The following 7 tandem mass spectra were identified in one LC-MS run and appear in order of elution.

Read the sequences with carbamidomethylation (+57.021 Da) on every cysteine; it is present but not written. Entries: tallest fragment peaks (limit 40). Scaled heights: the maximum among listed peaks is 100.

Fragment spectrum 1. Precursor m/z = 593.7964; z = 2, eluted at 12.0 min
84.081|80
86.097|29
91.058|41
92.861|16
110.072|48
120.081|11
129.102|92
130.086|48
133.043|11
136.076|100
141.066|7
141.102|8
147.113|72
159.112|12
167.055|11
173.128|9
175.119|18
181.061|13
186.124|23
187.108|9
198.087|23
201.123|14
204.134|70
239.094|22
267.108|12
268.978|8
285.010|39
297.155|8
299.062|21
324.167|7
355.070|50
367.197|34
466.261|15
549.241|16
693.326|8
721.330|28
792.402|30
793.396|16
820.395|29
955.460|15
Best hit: RYGGDTAVYGK (almost certain)
Calculated monoisotopic mass: 1185.5778 Da
Share of listed intensity explained: 58%
Measured neutral mass: 1185.578 Da
Peak annotations:
84.081|80 <K-NH3 immonium>
86.097|29 <?>
91.058|41 <?>
92.861|16 <?>
110.072|48 <?>
120.081|11 <?>
129.102|92 <y1-H2O>
130.086|48 <y1-NH3>
133.043|11 <?>
136.076|100 <Y immonium>
141.066|7 <?>
141.102|8 <?>
147.113|72 <y1>
159.112|12 <?>
167.055|11 <?>
173.128|9 <?>
175.119|18 <?>
181.061|13 <?>
186.124|23 <y2-H2O>
187.108|9 <y2-NH3>
198.087|23 <?>
201.123|14 <?>
204.134|70 <y2>
239.094|22 <?>
267.108|12 <?>
268.978|8 <?>
285.010|39 <?>
297.155|8 <?>
299.062|21 <?>
324.167|7 <?>
355.070|50 <?>
367.197|34 <y3>
466.261|15 <y4>
549.241|16 <b5>
693.326|8 <a7>
721.330|28 <b7>
792.402|30 <a8>
793.396|16 <?>
820.395|29 <b8>
955.460|15 <?>

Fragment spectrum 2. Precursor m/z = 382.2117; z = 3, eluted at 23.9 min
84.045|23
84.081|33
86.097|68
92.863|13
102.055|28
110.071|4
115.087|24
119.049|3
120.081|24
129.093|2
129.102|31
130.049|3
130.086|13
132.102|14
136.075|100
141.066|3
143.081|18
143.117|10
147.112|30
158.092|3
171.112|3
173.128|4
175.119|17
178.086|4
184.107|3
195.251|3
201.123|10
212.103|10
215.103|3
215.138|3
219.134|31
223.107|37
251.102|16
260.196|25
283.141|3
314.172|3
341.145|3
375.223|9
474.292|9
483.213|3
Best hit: AAAGTEAVVDLK (highly likely)
Calculated monoisotopic mass: 1143.6136 Da
Share of listed intensity explained: 48%
Measured neutral mass: 1143.613 Da
Peak annotations:
84.045|23 <E-H2O immonium>
84.081|33 <K-NH3 immonium>
86.097|68 <L/I immonium>
92.863|13 <?>
102.055|28 <E immonium>
110.071|4 <?>
115.087|24 <a2>
119.049|3 <?>
120.081|24 <?>
129.093|2 <?>
129.102|31 <y1-H2O>
130.049|3 <?>
130.086|13 <y1-NH3>
132.102|14 <?>
136.075|100 <?>
141.066|3 <?>
143.081|18 <b2>
143.117|10 <?>
147.112|30 <y1>
158.092|3 <?>
171.112|3 <?>
173.128|4 <?>
175.119|17 <?>
178.086|4 <?>
184.107|3 <?>
195.251|3 <?>
201.123|10 <?>
212.103|10 <?>
215.103|3 <?>
215.138|3 <?>
219.134|31 <?>
223.107|37 <?>
251.102|16 <?>
260.196|25 <y2>
283.141|3 <?>
314.172|3 <VVD internal>
341.145|3 <?>
375.223|9 <y3>
474.292|9 <y4>
483.213|3 <?>

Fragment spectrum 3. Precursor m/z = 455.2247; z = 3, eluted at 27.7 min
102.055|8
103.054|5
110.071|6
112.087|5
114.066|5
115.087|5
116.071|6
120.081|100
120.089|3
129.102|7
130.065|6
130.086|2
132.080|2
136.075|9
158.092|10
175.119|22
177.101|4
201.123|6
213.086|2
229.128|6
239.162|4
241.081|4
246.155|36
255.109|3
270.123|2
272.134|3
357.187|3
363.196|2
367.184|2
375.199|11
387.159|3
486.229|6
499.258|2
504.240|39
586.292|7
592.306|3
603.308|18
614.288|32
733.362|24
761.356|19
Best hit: DRDLGGFVEEAR (almost certain)
Calculated monoisotopic mass: 1362.6528 Da
Share of listed intensity explained: 80%
Measured neutral mass: 1362.652 Da
Peak annotations:
102.055|8 <E immonium>
103.054|5 <?>
110.071|6 <?>
112.087|5 <R-NH3 immonium>
114.066|5 <?>
115.087|5 <?>
116.071|6 <?>
120.081|100 <F immonium>
120.089|3 <?>
129.102|7 <?>
130.065|6 <?>
130.086|2 <?>
132.080|2 <?>
136.075|9 <?>
158.092|10 <y1-NH3>
175.119|22 <y1>
177.101|4 <?>
201.123|6 <?>
213.086|2 <?>
229.128|6 <y2-NH3>
239.162|4 <?>
241.081|4 <?>
246.155|36 <y2>
255.109|3 <b2-NH3>
270.123|2 <?>
272.134|3 <b2>
357.187|3 <y3-H2O>
363.196|2 <?>
367.184|2 <?>
375.199|11 <y3>
387.159|3 <b3>
486.229|6 <y4-H2O>
499.258|2 <?>
504.240|39 <y4>
586.292|7 <a6>
592.306|3 <?>
603.308|18 <y5>
614.288|32 <b6>
733.362|24 <a7>
761.356|19 <b7>

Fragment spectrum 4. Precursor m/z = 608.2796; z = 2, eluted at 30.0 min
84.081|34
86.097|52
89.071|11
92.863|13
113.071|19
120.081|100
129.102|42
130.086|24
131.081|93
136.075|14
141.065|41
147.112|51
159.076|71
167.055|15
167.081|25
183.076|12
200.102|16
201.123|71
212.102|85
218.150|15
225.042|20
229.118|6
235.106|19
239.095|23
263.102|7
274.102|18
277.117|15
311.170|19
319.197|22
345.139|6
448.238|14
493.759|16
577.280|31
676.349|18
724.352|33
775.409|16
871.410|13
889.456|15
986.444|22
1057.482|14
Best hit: ASADFFEETAK (almost certain)
Calculated monoisotopic mass: 1214.5455 Da
Share of listed intensity explained: 73%
Measured neutral mass: 1214.545 Da
Peak annotations:
84.081|34 <K-NH3 immonium>
86.097|52 <?>
89.071|11 <?>
92.863|13 <?>
113.071|19 <?>
120.081|100 <F immonium>
129.102|42 <y1-H2O>
130.086|24 <y1-NH3>
131.081|93 <a2>
136.075|14 <?>
141.065|41 <b2-H2O>
147.112|51 <y1>
159.076|71 <b2>
167.055|15 <?>
167.081|25 <?>
183.076|12 <?>
200.102|16 <?>
201.123|71 <y2-NH3>
212.102|85 <b3-H2O>
218.150|15 <y2>
225.042|20 <?>
229.118|6 <?>
235.106|19 <DF-CO internal>
239.095|23 <?>
263.102|7 <DF internal>
274.102|18 <SAD internal>
277.117|15 <FE internal>
311.170|19 <?>
319.197|22 <y3>
345.139|6 <b4>
448.238|14 <y4>
493.759|16 <?>
577.280|31 <y5>
676.349|18 <?>
724.352|33 <y6>
775.409|16 <?>
871.410|13 <y7>
889.456|15 <?>
986.444|22 <y8>
1057.482|14 <y9>

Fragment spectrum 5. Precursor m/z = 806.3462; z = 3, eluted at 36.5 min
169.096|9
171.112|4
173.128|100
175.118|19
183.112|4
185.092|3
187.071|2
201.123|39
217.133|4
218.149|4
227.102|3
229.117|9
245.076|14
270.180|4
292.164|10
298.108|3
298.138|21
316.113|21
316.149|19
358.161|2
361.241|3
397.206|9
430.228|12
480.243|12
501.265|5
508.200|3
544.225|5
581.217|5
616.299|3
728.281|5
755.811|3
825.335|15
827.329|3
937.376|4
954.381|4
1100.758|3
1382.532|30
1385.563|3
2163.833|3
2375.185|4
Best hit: TVDLAEDYKPSEDEPFMCDR (highly likely)
Calculated monoisotopic mass: 2416.0199 Da
Share of listed intensity explained: 75%
Measured neutral mass: 2416.017 Da
Peak annotations:
169.096|9 <?>
171.112|4 <?>
173.128|100 <a2>
175.118|19 <y1>
183.112|4 <b2-H2O>
185.092|3 <PS internal>
187.071|2 <?>
201.123|39 <b2>
217.133|4 <?>
218.149|4 <?>
227.102|3 <EP internal>
229.117|9 <DL internal>
245.076|14 <ED internal>
270.180|4 <?>
292.164|10 <YK internal>
298.108|3 <?>
298.138|21 <b3-H2O>
316.113|21 <AED internal>
316.149|19 <b3>
358.161|2 <?>
361.241|3 <?>
397.206|9 <?>
430.228|12 <?>
480.243|12 <?>
501.265|5 <?>
508.200|3 <?>
544.225|5 <?>
581.217|5 <y4>
616.299|3 <?>
728.281|5 <y5>
755.811|3 <y12(2+)>
825.335|15 <y6>
827.329|3 <?>
937.376|4 <?>
954.381|4 <y7>
1100.758|3 <?>
1382.532|30 <y11>
1385.563|3 <?>
2163.833|3 <?>
2375.185|4 <?>

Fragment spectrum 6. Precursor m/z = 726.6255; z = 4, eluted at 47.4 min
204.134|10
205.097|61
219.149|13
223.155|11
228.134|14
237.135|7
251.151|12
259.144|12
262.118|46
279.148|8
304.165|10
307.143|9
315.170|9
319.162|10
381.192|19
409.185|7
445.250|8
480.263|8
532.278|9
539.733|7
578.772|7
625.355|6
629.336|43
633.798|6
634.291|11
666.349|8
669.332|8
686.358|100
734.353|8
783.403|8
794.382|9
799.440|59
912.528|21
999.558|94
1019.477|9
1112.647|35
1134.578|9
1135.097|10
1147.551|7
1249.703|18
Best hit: GFGFVQSNDGGKDVFVHISILGPSGVNR (highly likely)
Calculated monoisotopic mass: 2902.4726 Da
Share of listed intensity explained: 79%
Measured neutral mass: 2902.473 Da
Peak annotations:
204.134|10 <?>
205.097|61 <b2>
219.149|13 <?>
223.155|11 <HI-CO internal>
228.134|14 <VQ internal>
237.135|7 <VH internal>
251.151|12 <HI internal>
259.144|12 <?>
262.118|46 <b3>
279.148|8 <?>
304.165|10 <GFV internal>
307.143|9 <?>
315.170|9 <y6(2+)>
319.162|10 <?>
381.192|19 <a4>
409.185|7 <b4>
445.250|8 <y4>
480.263|8 <?>
532.278|9 <y5>
539.733|7 <?>
578.772|7 <?>
625.355|6 <y12(2+)>
629.336|43 <y6>
633.798|6 <?>
634.291|11 <?>
666.349|8 <?>
669.332|8 <y7-NH3>
686.358|100 <y7>
734.353|8 <?>
783.403|8 <?>
794.382|9 <?>
799.440|59 <y8>
912.528|21 <y9>
999.558|94 <y10>
1019.477|9 <?>
1112.647|35 <y11>
1134.578|9 <y22(2+)>
1135.097|10 <?>
1147.551|7 <?>
1249.703|18 <y12>

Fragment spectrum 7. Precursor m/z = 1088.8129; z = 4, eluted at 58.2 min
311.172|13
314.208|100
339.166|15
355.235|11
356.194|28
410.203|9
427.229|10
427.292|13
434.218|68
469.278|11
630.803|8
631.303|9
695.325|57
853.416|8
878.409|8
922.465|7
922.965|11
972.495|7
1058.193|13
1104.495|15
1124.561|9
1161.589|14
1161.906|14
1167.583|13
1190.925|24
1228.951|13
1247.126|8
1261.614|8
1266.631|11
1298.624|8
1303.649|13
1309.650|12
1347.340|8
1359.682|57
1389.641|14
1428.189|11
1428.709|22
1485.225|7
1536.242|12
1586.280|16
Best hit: TVLLQNIAQSITTNHPECYLIVLLIDERPEEVTDMQR (highly likely)
Calculated monoisotopic mass: 4351.2192 Da
Share of listed intensity explained: 69%
Measured neutral mass: 4351.222 Da
Peak annotations:
311.172|13 <?>
314.208|100 <b3>
339.166|15 <?>
355.235|11 <LLQ internal>
356.194|28 <LQN internal>
410.203|9 <?>
427.229|10 <QNIA internal>
427.292|13 <b4>
434.218|68 <y3>
469.278|11 <LLQN internal>
630.803|8 <y10(2+)>
631.303|9 <y10(2+) 13C>
695.325|57 <y11(2+)>
853.416|8 <?>
878.409|8 <y7>
922.465|7 <y15(2+)>
922.965|11 <y15(2+) 13C>
972.495|7 <?>
1058.193|13 <?>
1104.495|15 <y9>
1124.561|9 <y28(3+)>
1161.589|14 <?>
1161.906|14 <?>
1167.583|13 <?>
1190.925|24 <y30(3+)>
1228.951|13 <?>
1247.126|8 <?>
1261.614|8 <?>
1266.631|11 <y32(3+)>
1298.624|8 <?>
1303.649|13 <?>
1309.650|12 <?>
1347.340|8 <?>
1359.682|57 <y22(2+)>
1389.641|14 <y11>
1428.189|11 <?>
1428.709|22 <?>
1485.225|7 <y24(2+)>
1536.242|12 <?>
1586.280|16 <y26(2+)>

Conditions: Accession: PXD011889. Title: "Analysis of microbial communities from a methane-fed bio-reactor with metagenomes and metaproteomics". Microbial communities from a methane-fed bioreactor using selenate as the electron acceptor were studied to link community members to methane oxidation and selenate reduction. Metagenomes from biological replicates served as the protein database for metaproteomic detection of expressed proteins. Protease used: trypsin. The peptide ions were fragmented by HCD; the mass spectrometer was Q Exactive Plus.